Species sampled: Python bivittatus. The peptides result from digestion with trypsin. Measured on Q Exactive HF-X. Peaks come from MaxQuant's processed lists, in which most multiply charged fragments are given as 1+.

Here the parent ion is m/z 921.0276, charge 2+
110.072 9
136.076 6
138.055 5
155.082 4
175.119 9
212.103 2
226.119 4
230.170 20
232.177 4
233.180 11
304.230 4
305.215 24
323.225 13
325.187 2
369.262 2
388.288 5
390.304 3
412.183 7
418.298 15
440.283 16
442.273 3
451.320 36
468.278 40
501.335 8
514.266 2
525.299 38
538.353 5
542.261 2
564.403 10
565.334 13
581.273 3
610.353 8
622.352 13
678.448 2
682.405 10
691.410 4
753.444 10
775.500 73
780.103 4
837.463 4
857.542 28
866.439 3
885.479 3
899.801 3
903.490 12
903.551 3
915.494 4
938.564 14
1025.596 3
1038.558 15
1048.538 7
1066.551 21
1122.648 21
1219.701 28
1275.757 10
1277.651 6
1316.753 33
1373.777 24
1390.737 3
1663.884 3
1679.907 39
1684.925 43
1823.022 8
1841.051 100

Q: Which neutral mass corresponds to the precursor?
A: Mass (neutral) 1840.041 Da, computed as (m/z − 1.00728) × 2.

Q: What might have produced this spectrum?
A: {"[+304.2071]-YGPPPSYPNLK[+304.2071]": 0.99}

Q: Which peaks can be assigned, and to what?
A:
136.076	immonium Y
155.082	GP internal
212.103	PN internal
305.215	intact tag
325.187	PNL internal
440.283	a1
451.320	y1
468.278	b1
525.299	b2
542.261	PPPSY internal
564.403	y2
610.353	y8++
622.352	b3
678.448	y3
775.500	y4
885.479	b6-H2O
903.490	b6
938.564	y5
1025.596	y6
1038.558	a7
1048.538	b7-H2O
1066.551	b7
1122.648	y7
1219.701	y8
1277.651	b9
1316.753	y9
1373.777	y10
1390.737	b10
1841.051	prec

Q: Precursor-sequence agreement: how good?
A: The theoretical value, m/z 921.0263, yields a relative error of +1.4 ppm.